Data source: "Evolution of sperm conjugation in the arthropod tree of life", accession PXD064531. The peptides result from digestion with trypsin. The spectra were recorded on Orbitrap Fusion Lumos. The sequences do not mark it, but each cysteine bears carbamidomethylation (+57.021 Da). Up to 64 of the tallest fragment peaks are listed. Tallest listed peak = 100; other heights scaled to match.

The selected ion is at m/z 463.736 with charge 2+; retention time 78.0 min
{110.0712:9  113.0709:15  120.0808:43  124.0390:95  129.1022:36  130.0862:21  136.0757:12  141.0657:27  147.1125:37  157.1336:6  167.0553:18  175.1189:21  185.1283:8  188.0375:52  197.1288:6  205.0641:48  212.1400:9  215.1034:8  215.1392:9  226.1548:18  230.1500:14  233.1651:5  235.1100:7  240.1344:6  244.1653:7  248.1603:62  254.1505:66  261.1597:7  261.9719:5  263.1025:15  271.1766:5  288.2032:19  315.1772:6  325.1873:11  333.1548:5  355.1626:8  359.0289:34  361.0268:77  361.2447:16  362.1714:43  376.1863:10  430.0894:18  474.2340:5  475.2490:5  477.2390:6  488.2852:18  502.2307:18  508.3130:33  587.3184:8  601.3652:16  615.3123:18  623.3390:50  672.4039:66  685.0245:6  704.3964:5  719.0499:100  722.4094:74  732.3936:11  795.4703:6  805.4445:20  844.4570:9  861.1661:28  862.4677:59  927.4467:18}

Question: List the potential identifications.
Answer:
  GM[Oxidation]VDFLTK: 0.99

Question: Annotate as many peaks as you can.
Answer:
| m/z | ion |
|---|---|
| 722.4094 | y6 |
| 248.1603 | y2 |
| 623.3390 | y5 |
| 205.0641 | b2 |
| 362.1714 | VDF internal |
| 120.0808 | F immonium |
| 147.1125 | y1 |
| 129.1022 | y1-H2O |
| 508.3130 | y4 |
| 141.0657 | b2-CH4SO |
| 130.0862 | y1-NH3 |
| 805.4445 | y7-CH4SO |
| 502.2307 | b5-CH4SO |
| 615.3123 | b6-CH4SO |
| 361.2447 | y3 |
| 230.1500 | y2-H2O |
| 376.1863 | DFL internal |
| 355.1626 | b4-CH4SO |
| 240.1344 | b3-CH4SO |
| 704.3964 | y6-H2O |

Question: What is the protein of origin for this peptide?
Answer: GST C-terminal domain-containing protein (g.28382, A0A1B6G3T1, Cuerna arida), residues 126 to 133.